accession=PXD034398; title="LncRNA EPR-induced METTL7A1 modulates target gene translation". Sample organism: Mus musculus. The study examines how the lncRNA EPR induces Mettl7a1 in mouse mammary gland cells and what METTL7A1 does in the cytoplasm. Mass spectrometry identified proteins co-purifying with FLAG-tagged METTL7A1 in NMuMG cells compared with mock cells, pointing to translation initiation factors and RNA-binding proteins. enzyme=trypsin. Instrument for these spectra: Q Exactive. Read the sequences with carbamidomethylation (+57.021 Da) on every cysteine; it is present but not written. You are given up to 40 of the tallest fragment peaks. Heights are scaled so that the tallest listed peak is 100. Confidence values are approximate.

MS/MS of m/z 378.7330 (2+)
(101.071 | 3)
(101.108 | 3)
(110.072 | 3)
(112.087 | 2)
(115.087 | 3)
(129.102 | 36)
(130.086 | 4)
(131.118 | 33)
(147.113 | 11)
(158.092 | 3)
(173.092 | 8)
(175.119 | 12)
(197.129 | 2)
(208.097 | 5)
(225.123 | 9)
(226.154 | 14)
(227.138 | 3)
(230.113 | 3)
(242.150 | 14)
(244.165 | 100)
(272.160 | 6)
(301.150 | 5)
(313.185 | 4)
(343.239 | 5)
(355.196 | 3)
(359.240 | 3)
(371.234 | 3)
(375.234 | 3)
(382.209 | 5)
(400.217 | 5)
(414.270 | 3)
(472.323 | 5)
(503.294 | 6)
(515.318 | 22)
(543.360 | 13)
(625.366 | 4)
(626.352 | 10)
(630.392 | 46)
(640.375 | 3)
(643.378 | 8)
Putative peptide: LQTAVPK [confident, 99%]
Modified residues: none
Error: -3.6 ppm
Intensity explained: 64%
Bonds covered: 5 of 6
Observed mass: 755.451 Da
Fragment ions: 101.071 = imm Q, 101.108 = imm K, 129.102 = y1-H2O, 130.086 = y1-NH3, 147.113 = y1, 173.092 = internal-TA, 197.129 = internal-VP, 225.123 = b2-NH3, 226.154 = y2-H2O, 227.138 = y2-NH3, 230.113 = internal-QT, 242.150 = b2, 244.165 = y2, 272.160 = internal-TAV, 301.150 = internal-QTA, 313.185 = y6-H2O++, 400.217 = internal-QTAV, 414.270 = y4, 515.318 = y5, 625.366 = y6-H2O, 626.352 = y6-NH3, 643.378 = y6